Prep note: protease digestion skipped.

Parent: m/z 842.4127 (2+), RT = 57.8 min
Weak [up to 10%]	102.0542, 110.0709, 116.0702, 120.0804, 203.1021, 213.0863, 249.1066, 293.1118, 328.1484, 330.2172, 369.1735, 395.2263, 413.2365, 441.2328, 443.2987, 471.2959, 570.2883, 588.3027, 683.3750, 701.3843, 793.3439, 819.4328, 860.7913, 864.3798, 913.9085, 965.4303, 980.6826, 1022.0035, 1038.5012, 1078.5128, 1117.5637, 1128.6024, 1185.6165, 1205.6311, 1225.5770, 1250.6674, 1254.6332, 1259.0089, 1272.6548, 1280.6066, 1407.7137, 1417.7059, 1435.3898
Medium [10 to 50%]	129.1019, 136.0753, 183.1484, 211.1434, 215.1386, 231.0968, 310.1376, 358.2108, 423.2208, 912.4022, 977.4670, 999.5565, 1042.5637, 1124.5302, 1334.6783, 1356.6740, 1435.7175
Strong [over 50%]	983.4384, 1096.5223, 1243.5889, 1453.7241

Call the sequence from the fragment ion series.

Given a precursor m/z of 842.4127 and a charge of 2+, the neutral mass equals 1682.811 Da.

For the y series, read from the C-terminus and start from water plus a proton (19.018):
y2 249.1066: +230.0888 = perhaps E + T (order unknown)
y 912.4022: +663.2956 = residues left unassigned
y 983.4384: +71.0362 = A
y 1096.5223: +113.0839 = L/I
y 1243.5889: +147.0666 = F
y 1356.6740: +113.0851 = L/I
y 1453.7241: +97.0501 = P
Going from the last y ion to the whole peptide (MH+): 230.09 = perhaps E + T, or M + V (order unknown)

b ions, from the N-terminus, starting at a proton (1.007):
b2 231.0968: +230.0895 = perhaps E + T, or M + V (order unknown)
b3 328.1484: +97.0516 = P
b4 441.2328: +113.0844 = L/I
b5 588.3027: +147.0699 = F
b6 701.3843: +113.0816 = L/I
b 999.5565: +298.1722 = residues left unassigned
b 1128.6024: +129.0459 = E
b 1185.6165: +57.0141 = G
b 1272.6548: +87.0383 = S
b 1435.7175: +163.0627 = Y
MH+ - H2O - last b ion: 230.09 = perhaps E + T, or M + V (order unknown)

Between the cleavages of b 999.5565 and y 912.4022, by the precursor mass: 227.13 = perhaps A + R, or L/I + N, or Q + V (order unknown)

These steps get as far as [gap 230.0895]PLFLA[gap 227.13]EGSY[gap 230.0888], leaving the gaps open. Read L as L or I.

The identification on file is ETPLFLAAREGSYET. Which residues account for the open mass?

The gap of 230.0895 is ET, calculated 230.090.
The gap of 227.13 is AR, calculated 227.138.
The gap of 230.0888 is ET, calculated 230.090.
Total: 1682.815 Da calculated, 1682.811 Da from the precursor.

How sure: 99%
Assignments:
y(11): 1243.5889
y(10): 1096.5223
y(9): 983.4384
y(13): 1453.7241
y(8): 912.4022
b(13): 1435.7175
y(12): 1356.6740
internal PL-CO: 183.1484
internal PL: 211.1434
internal PLF: 358.2108
b(2): 231.0968
Y immonium: 136.0753
b(9): 999.5565
b(4)-H2O: 423.2208
b(3)-H2O: 310.1376
b(5)-H2O: 570.2883
b(2)-H2O: 213.0863
internal PLFL: 471.2959
F immonium: 120.0804
b(5): 588.3027
a(2): 203.1021
b(6)-H2O: 683.3750
y(9)-H2O: 965.4303
b(4): 441.2328
b(12): 1272.6548
internal YE: 293.1118
b(13)-H2O: 1417.7059
y(10)-H2O: 1078.5128
b(6): 701.3843
a(13): 1407.7137
a(1): 102.0542
b(12)-H2O: 1254.6332
b(11): 1185.6165
y(11)-H2O: 1225.5770
a(4): 413.2365
b(10): 1128.6024
b(3): 328.1484
y(2): 249.1066